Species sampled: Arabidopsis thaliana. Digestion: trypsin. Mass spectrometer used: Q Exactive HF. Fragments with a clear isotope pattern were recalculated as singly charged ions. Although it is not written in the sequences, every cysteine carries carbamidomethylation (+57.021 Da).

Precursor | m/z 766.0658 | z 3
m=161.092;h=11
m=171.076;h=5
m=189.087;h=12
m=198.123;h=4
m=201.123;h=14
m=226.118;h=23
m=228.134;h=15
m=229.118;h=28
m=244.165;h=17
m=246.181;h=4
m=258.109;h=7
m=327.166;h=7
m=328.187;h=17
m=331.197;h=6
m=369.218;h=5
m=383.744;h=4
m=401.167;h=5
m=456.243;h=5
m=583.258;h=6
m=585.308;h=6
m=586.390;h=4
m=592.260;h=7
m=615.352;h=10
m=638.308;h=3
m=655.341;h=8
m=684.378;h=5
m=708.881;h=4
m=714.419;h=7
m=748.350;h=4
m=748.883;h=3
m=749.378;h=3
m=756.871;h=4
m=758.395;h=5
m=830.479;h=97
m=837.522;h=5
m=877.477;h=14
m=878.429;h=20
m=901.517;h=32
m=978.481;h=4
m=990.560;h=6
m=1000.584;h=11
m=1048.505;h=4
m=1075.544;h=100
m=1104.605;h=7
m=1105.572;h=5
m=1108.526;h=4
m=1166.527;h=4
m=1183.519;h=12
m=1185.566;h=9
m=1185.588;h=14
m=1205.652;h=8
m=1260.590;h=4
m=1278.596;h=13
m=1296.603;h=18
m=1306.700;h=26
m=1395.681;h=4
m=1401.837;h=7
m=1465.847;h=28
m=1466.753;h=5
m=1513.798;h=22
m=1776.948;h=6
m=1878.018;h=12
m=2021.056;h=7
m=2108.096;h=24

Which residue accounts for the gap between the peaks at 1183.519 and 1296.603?
A gap of 113.084 fits leucine or isoleucine (L/I), residue mass 113.084.

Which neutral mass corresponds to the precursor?
It is 2295.176 Da, since (m/z − 1.00728) × 3 gives that value.

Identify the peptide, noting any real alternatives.
#1 TSSE(me)TSSHPPGTIVAPM(ox)AGLVVK (prob. 90%)

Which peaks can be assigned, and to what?
246.18 = y2 +VK, 586.39 = y6, 830.48 = y8 +PM(ox), 901.52 = y9 +A, 1000.58 = y10 +V, 1465.85 = y15, 1776.95 = y18 +SSH, 1878.02 = y19 +T, 2021.06 = y20 +E(me), 2108.10 = y21 +S, 189.09 = b2 +TS, 1183.52 = b12, 592.26 = b12^2+, 1296.60 = b13 +I, 1395.68 = b14 +V, 1075.54 = b22^2+, 837.52 = y9-64, 1401.84 = y15-64, 171.08 = b2-18, 258.11 = b3-18, 401.17 = b4-18, 583.26 = b12-18^2+, 1278.60 = b13-18, 161.09 = a2, 585.31 = internal PM(ox)AGLV

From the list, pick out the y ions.
y2, y6, y8, y9, y10, y15, y18, y19, y20 and y21.

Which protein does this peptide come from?
Methylcrotonoyl-CoA carboxylase subunit alpha, mitochondrial (MCCA, Q42523), residues 655 to 677; it is shared, with other genes numbering 2.